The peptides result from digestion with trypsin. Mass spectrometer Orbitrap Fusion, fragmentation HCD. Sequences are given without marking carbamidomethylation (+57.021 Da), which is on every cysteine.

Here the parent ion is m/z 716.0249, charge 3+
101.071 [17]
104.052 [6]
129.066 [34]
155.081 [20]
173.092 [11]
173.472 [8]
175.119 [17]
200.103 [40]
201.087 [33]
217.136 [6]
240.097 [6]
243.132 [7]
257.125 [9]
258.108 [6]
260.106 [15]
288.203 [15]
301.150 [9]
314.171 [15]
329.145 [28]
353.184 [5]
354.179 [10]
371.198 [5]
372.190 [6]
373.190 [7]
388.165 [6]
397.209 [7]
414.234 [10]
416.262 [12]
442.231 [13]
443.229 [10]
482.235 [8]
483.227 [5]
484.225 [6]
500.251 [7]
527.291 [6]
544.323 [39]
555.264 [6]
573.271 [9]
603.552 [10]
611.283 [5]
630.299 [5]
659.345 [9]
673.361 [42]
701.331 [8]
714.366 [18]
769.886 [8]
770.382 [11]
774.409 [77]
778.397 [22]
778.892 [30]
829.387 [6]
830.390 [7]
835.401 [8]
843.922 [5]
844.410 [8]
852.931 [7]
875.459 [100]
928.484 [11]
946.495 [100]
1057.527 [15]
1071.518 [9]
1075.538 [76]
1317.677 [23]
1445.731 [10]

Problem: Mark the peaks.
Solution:
175.119	y1
288.203	y2
416.262	y3
544.323	y4
673.361	y5
774.409	y6
875.459	y7
946.495	y8
1075.538	y9
1317.677	y10
659.345	y10++
1445.731	y11
129.066	b2
200.103	b3
329.145	b4
442.231	b5
573.271	b6
701.331	b7
829.387	b8
1071.518	b9
527.291	y4-NH3
928.484	y8-H2O
1057.527	y9-H2O
714.366	y11-H2O++
778.397	y12-H2O++
778.892	y12-NH3++
843.922	y13-H2O++
844.410	y13-NH3++
555.264	b6-H2O
101.071	a2
301.150	a4
414.234	a5
155.081	AT-H2O internal
173.092	AT internal
201.087	AE internal
240.097	EQ-H2O internal
243.132	EL internal
257.125	QQ internal
258.108	EQ internal
260.106	MQ internal
314.171	AEL internal
354.179	K[GG]E-H2O internal
372.190	K[GG]E internal
373.190	LMQ internal
388.165	MQQ internal
443.229	K[GG]EA internal
630.299	MQQK[GG] internal
104.052	imm M

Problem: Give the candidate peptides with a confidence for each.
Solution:
1) GAAELMQQK[GG]EATTEQQLR [0.99]

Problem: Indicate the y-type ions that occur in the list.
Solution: y1, y2, y3, y4, y5, y6, y7, y8, y9, y10 and y11.

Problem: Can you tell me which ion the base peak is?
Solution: m/z 946.495 is labelled y8, which refers to the last 8 residues (ATTEQQLR), charge 1+.

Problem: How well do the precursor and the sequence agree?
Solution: The error is +2.1 ppm relative to the theoretical m/z of 716.0234.

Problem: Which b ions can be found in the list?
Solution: b2, b3, b4, b5, b6, b7, b8 and b9.